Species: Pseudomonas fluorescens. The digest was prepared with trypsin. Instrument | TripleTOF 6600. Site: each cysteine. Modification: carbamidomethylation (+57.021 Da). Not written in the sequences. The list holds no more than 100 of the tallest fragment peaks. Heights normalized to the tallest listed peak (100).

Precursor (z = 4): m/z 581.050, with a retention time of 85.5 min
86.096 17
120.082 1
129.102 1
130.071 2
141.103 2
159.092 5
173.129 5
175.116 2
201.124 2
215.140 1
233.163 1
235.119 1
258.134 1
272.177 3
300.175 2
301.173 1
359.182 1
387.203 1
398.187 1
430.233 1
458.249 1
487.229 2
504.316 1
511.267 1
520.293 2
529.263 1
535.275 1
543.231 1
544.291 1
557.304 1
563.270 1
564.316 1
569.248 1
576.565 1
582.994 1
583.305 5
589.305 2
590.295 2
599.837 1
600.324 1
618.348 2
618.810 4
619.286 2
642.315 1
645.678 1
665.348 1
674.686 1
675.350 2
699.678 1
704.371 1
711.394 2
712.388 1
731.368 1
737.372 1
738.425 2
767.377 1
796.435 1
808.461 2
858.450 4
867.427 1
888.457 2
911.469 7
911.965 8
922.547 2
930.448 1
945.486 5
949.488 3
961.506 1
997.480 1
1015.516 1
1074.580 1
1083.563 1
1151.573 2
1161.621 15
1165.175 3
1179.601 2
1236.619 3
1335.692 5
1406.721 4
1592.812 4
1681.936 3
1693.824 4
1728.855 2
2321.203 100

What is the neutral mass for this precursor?
Evaluating 4 × (m/z − 1.00728) gives 2320.171 Da.

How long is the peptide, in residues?
It has 21 residues.

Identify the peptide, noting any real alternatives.
IWSLGATWAVGPHSFTVAHQR
Conf.: high, 99%
Other possibilities: none close

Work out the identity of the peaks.
imm. L/I 86.096, imm. F 120.082, imm. W 159.092, y1+ 175.116, a2+ 272.177, b2+ 300.175, b3+ 387.203, y4+ 511.267, b5+ 557.304, y10++ 590.295, y11++ 618.810, y18+++ 645.678, y19+++ 674.686, y6+ 711.394, y7+ 858.450, y17++ 911.469, y17++ isotope 911.965, y8+ 945.486, y10+ 1179.601, y11+ 1236.619, y12+ 1335.692, y13+ 1406.721, y14+ 1592.812, y15+ 1693.824

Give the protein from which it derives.
Outer membrane porin, OprD family (DL347_21640, A0A7Z6QMZ5), residues 281 to 301 (not unique: other genes encoding it, 6).

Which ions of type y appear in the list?
y1, y4, y6, y7, y8, y10, y11, y12, y13, y14, y15, y17, y18 and y19.

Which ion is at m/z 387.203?
Identity of m/z 387.203: b3+ - the first 3 residues (IWS), charge 1+.

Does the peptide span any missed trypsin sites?
No site was missed.